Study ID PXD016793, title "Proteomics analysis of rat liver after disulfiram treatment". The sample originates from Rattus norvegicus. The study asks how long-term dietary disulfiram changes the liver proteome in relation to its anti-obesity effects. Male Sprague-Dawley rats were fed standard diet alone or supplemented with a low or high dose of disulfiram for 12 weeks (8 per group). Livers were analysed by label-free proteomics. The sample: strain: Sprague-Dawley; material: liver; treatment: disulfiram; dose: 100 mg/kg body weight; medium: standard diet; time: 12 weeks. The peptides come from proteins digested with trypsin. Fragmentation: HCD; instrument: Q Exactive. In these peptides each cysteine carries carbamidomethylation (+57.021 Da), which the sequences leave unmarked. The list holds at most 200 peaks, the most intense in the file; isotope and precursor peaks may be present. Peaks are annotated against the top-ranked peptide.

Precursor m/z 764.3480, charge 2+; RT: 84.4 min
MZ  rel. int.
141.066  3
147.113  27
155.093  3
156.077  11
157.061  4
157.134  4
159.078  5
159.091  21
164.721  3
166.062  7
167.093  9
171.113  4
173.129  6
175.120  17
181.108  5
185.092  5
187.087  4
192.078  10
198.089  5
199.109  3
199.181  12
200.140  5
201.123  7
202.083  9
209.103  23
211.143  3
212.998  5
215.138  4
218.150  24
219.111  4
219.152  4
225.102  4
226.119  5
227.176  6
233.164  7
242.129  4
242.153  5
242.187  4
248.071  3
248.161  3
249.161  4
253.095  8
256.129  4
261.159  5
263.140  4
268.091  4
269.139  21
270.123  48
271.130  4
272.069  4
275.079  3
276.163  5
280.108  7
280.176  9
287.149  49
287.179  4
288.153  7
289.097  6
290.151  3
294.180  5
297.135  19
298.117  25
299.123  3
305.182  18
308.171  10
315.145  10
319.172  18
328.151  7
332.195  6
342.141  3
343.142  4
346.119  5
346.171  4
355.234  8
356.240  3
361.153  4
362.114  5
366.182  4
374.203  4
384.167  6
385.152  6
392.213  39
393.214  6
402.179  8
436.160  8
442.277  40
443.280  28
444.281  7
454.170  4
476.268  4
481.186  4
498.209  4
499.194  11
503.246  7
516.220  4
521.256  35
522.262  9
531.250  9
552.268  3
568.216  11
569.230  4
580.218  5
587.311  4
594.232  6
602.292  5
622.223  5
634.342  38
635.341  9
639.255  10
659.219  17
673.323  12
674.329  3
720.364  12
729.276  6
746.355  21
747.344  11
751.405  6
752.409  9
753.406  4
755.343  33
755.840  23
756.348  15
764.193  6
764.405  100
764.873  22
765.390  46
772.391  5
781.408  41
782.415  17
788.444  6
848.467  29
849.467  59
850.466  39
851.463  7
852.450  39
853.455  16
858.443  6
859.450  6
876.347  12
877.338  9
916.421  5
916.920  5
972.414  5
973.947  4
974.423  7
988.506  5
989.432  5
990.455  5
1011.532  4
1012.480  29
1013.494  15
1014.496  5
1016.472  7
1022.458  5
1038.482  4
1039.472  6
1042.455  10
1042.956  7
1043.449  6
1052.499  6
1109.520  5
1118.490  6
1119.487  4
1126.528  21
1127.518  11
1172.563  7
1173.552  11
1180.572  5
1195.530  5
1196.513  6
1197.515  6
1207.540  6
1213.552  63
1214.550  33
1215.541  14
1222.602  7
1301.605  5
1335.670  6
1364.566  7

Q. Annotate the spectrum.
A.
y1 147.113
y2 218.150
y3 305.182
y4 392.213
y5 521.256
y6 634.342
y7 781.408
y8 852.450
y9 1012.480
y10 1126.528
y11 1213.552
b2 315.145
b3 402.179
b4 516.220
y2-H2O 200.140
y2-NH3 201.123
y4-H2O 374.203
y5-H2O 503.246
y11-H2O 1195.530
y11-NH3 1196.513
b2-H2O 297.135
b2-NH3 298.117
b3-H2O 384.167
b3-NH3 385.152
b4-H2O 498.209
b4-NH3 499.194
b5-NH3 659.219
b6-H2O 729.276
b7-H2O 876.347
b7-NH3 877.338
b8-H2O 989.432
b12-NH3 1364.566
a2 287.149
parent-H2O 2+ 755.343
int(SA-H2O) 141.066
int(SA) 159.078
int(SN) 202.083
int(AF) 219.111
int(FL-CO) 233.164
int(FL) 261.159
int(NC) 275.079
int(AFL) 332.195
int(NCA) 346.119
int(SNC) 362.114
immonium W 159.091
y2 M+1 219.152
a2 M+1 288.153
b2-NH3 M+1 299.123
y4 M+1 393.214
y5 M+1 522.262
y6 M+1 635.341
parent-H2O 2+ M+1 755.840
parent-H2O 2+ M+2 756.348
y7 M+1 782.415
y8 M+1 853.455
y11-NH3 M+1 1197.515
y11 M+1 1214.550

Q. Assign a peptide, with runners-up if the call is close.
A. QWSNCAFLESSAK
Estimated confidence: almost certain, 99%

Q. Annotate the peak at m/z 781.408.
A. Identity of m/z 781.408: y7 - the last 7 residues (FLESSAK), charge 1+.

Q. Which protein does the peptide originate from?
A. Ras-related protein Rap-1b (Rap1b, Q62636), residues 137 to 149.

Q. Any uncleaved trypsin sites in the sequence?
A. Zero missed sites.